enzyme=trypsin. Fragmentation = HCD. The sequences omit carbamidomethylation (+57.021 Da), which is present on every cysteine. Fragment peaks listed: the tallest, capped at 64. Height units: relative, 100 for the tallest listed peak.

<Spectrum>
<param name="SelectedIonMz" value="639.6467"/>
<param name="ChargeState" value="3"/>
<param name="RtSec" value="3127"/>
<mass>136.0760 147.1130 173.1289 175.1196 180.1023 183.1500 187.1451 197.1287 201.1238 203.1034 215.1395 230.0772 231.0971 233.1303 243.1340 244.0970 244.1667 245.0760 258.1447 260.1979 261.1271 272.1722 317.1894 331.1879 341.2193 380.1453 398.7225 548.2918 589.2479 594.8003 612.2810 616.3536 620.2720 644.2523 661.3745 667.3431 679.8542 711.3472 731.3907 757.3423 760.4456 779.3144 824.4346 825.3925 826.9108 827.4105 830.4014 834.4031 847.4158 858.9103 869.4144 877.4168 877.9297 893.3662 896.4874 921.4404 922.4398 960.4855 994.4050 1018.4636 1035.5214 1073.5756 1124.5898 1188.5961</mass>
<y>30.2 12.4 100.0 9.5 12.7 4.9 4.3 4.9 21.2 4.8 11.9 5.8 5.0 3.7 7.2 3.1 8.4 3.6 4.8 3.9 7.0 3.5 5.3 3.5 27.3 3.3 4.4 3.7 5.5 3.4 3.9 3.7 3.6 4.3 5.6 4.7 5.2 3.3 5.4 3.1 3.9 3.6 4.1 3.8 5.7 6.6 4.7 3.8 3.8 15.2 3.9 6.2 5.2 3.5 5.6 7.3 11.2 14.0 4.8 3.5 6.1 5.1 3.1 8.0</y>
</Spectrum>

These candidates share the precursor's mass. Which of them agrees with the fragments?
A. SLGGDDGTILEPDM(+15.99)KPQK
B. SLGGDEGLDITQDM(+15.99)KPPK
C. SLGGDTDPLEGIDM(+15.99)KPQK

SLGGDEGLDITQDM(+15.99)KPPK, listed as B. A count of matched b and y ions gives 5 for A, 13 for B and 5 for C.

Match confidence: near certain, 99%
Assignments:
173.13 → a2
341.22 → y3
201.12 → b2
858.91 → y16²⁺
960.49 → y8
147.11 → y1
215.14 → IT internal
244.17 → y2
1188.60 → y10
827.41 → y16-CH4SO²⁺ 13C
230.08 → GGD internal
826.91 → y16-CH4SO²⁺
896.49 → y8-CH4SO
679.85 → y12²⁺
1073.58 → y9
197.13 → IT-H2O internal
258.14 → b3
830.40 → y15²⁺
187.15 → IT-CO internal
616.35 → y5
245.08 → DE internal
594.80 → y10²⁺